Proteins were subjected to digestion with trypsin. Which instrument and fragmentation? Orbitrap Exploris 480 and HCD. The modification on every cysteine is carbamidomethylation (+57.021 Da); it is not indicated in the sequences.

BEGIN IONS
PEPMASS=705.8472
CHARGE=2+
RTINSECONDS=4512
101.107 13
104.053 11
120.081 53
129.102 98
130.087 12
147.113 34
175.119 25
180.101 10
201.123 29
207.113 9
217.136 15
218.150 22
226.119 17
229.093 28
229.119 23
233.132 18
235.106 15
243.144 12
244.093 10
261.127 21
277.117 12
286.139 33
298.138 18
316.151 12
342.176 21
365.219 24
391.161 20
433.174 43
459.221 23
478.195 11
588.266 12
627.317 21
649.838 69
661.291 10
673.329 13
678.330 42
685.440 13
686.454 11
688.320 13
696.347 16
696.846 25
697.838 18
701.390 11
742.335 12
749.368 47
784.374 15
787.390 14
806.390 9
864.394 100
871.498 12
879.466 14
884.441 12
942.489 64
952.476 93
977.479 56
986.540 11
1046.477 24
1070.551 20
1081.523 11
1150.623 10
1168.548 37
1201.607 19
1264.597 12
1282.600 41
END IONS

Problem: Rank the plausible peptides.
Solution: KNSEPLDFDFAK
Posterior probability: 99%
Not ruled out: nothing close

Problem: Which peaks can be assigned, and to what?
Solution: a1 = 101.11, imm F = 120.08, y1-H2O = 129.10, y1-NH3 = 130.09, y1 = 147.11, y2-NH3 = 201.12, y2 = 218.15, b2-NH3 = 226.12, b2 = 243.14, y3 = 365.22, b4 = 459.22, b10-H2O 2+ = 588.27, y5 = 627.32, precursor-H2O 2+ = 696.85, y6 = 742.34, b7 = 784.37, y8 = 952.48, b9 = 1046.48, y9 = 1081.52, y10 = 1168.55, b11 = 1264.60, y11 = 1282.60
Likely interfering peptide: GDIM[+15.9949]IDAGNANFR (2+, m/z 705.33): y1 = 175.12, b3 = 286.14, b4 = 433.17, b6 = 661.29, y6 = 678.33, y7 = 749.37, y8 = 864.39, y9 = 977.48